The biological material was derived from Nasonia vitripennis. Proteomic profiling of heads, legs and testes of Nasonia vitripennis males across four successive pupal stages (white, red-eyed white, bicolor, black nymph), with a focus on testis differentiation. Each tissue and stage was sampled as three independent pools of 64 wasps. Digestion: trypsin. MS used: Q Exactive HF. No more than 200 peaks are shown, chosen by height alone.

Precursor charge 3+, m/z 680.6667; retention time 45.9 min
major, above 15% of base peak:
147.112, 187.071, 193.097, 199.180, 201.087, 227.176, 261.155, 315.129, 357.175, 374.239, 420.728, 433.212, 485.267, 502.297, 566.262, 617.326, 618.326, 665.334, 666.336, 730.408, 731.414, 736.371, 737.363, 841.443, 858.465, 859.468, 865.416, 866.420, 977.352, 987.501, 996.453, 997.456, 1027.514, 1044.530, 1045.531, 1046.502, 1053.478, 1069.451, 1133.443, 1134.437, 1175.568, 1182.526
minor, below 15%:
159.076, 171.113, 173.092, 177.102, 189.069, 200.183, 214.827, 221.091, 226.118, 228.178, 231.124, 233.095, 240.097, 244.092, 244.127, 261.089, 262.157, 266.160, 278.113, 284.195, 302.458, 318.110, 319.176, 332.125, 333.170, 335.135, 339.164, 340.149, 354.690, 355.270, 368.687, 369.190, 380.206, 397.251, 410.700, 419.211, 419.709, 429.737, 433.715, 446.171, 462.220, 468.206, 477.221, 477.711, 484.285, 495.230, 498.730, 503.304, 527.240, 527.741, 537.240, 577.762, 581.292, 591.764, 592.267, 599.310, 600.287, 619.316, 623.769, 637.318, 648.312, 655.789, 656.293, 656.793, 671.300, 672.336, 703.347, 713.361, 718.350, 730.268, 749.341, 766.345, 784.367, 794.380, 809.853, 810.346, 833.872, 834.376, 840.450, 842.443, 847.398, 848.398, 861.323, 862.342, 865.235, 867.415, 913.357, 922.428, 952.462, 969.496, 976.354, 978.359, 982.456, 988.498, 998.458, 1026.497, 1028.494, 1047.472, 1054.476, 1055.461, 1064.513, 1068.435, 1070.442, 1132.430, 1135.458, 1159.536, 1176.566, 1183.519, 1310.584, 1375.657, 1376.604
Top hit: KHNDAVAEMGEQIDQLNK
Probability correct: 0.99
Modifications: none
Molecular formula: C84H138N26O31S
Precursor mass error: +2.0 ppm
Matched intensity: 71%
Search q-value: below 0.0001
Residues the ladder does not order: K1-H2
Peaks accounted for:
147.112  y1
261.155  y2
374.239  y3
502.297  y4
617.326  y5
730.408  y6
858.465  y7
429.737  y7^2
987.501  y8
1044.530  y9
1175.568  y10
1375.657  y12
266.160  b2
380.206  b3
495.230  b4
566.262  b5
665.334  b6
333.170  b6^2
736.371  b7
368.687  b7^2
865.416  b8
433.212  b8^2
996.453  b9
498.730  b9^2
1053.478  b10
527.240  b10^2
1182.526  b11
591.764  b11^2
1310.584  b12
655.789  b12^2
833.872  b15^2
244.127  y2-NH3
484.285  y4-H2O
485.267  y4-NH3
599.310  y5-H2O
840.450  y7-H2O
841.443  y7-NH3
420.728  y7-H2O^2
969.496  y8-H2O
1027.514  y9-NH3
477.221  b4-H2O
648.312  b6-NH3
718.350  b7-H2O
847.398  b8-H2O
159.076  int(DA-CO)
171.113  int(AV)
173.092  int(AE-CO)
187.071  int(DA)
189.069  int(MG)
201.087  int(AE)
233.095  int(EM-CO)
244.092  int(DQ)
261.089  int(EM)
315.129  int(GEQ)
318.110  int(EMG)
332.125  int(AEM)
357.175  int(QID)
446.171  int(MGEQ)
262.157  y2 iso1
369.190  b7^2 iso1
433.715  b8^2 iso1
503.304  y4 iso1
527.741  b10^2 iso1
592.267  b11^2 iso1
618.326  y5 iso1
656.293  b12^2 iso1
656.793  b12^2 iso2
666.336  b6 iso1
731.414  y6 iso1
834.376  b15^2 iso1
842.443  y7-NH3 iso1
848.398  b8-H2O iso1
859.468  y7 iso1
866.420  b8 iso1
988.498  y8 iso1
997.456  b9 iso1
998.458  b9 iso2
1045.531  y9 iso1
1054.476  b10 iso1
1176.566  y10 iso1
1183.519  b11 iso1